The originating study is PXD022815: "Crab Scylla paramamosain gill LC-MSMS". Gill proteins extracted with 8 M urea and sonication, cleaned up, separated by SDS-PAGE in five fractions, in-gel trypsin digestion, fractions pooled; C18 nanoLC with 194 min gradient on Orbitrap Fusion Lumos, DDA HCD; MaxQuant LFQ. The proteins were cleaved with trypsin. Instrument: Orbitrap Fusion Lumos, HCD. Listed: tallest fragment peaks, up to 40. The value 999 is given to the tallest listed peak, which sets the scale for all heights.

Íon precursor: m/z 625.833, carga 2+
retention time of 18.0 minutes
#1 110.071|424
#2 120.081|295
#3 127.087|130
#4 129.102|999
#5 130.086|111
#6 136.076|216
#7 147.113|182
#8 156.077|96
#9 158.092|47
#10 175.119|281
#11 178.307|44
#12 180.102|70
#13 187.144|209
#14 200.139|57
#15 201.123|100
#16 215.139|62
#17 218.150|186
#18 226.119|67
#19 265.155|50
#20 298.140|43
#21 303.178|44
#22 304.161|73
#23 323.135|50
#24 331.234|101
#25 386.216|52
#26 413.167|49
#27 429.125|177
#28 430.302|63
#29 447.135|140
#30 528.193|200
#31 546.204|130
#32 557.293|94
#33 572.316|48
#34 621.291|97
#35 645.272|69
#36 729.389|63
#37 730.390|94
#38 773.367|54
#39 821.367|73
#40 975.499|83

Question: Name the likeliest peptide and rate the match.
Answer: FKDDDTVVIAK, very strong

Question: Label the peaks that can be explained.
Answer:
imm F: 120.081
y1-18: 129.102
y1-17: 130.086
y1: 147.113
y2-18: 200.139
y2-17: 201.123
y2: 218.150
y3: 331.234
y4: 430.302
int. DDDT: 447.135
b7: 821.367
y9: 975.499

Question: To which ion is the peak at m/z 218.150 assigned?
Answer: The identity of the m/z 218.150 peak is y2: the last 2 residues (AK), charge 1+.